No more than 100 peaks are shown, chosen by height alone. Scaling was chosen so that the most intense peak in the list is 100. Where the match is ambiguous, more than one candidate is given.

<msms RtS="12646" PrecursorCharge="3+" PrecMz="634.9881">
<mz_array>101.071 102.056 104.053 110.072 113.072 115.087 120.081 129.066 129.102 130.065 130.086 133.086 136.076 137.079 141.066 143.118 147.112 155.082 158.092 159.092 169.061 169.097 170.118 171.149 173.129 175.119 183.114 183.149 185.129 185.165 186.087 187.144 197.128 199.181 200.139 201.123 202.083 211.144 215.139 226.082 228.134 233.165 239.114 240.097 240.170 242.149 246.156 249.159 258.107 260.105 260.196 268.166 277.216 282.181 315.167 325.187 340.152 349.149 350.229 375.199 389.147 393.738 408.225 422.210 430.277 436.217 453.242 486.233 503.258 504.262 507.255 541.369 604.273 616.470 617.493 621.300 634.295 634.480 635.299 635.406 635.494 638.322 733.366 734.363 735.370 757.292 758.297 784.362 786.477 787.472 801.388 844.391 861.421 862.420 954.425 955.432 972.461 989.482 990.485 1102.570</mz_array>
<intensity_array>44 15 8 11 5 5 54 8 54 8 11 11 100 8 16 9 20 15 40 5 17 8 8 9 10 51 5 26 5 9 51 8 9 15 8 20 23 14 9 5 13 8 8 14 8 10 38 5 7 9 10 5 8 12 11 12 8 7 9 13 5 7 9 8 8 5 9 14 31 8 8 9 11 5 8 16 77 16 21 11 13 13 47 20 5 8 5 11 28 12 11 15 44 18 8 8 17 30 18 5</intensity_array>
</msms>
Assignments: 175.119 is y1 +R, 246.156 is y2 +A, 375.199 is y3 +E, 503.258 is y4 +Q, 733.366 is y6 +VM, 861.421 is y7 +Q, 989.482 is y8 +Q, 1102.570 is y9 +L, 186.087 is b2 +NA, 453.242 is b5 +GPI, 638.322 is b7 +AN, 801.388 is b8 +Y, 486.233 is y4-NH3, 844.391 is y7-NH3, 422.210 is y7-H2O++, 972.461 is y8-NH3, 169.061 is b2-NH3, 226.082 is b3-NH3, 436.217 is b5-NH3, 507.255 is b6-NH3, 621.300 is b7-NH3, 784.362 is b8-NH3, 158.092 is a2, 129.066 is internal AG, 155.082 is internal GP, 183.149 is internal PI-CO, 185.129 is internal IA, 200.139 is internal QV-CO, 211.144 is internal PI, 228.134 is internal QV, 240.097 is internal QE-H2O, 242.149 is internal LQ, 258.107 is internal QE, 260.105 is internal MQ, 268.166 is internal GPI, 282.181 is internal PIA, 349.149 is internal ANY, 389.147 is internal MQE, 101.071 is imm. Q, 102.056 is imm. E, 104.053 is imm. M, 136.076 is imm. Y, 137.079 is imm. Y isotope, 504.262 is y4 isotope, 734.363 is y6 isotope, 735.370 is y6 2nd isotope, 862.420 is y7 isotope, 990.485 is y8 isotope
Peptide call: NAGPIANYLQQVMQEAR (confident)
Elemental formula: C81H131N25O26S; Monoisotopic mass: 1901.9418 Da; Error: +0.4 ppm; Share of listed intensity explained: 57%; Bond coverage: 11 of 16; Species: Homo sapiens; Observed mass: 1901.942 Da; Residues whose order the peaks leave open: N1-A2, G3-I5, A6-N7, V12-M13

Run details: Source organism: Homo sapiens. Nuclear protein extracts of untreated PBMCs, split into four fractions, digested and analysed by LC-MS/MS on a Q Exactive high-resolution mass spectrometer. Recorded for this sample: material: peripheral blood mononuclear cells; treatment: untreated control; extract: nuclear proteins; method: Q Exactive LC-MS/MS. Digestion enzyme: trypsin. Method used for fragmentation: HCD.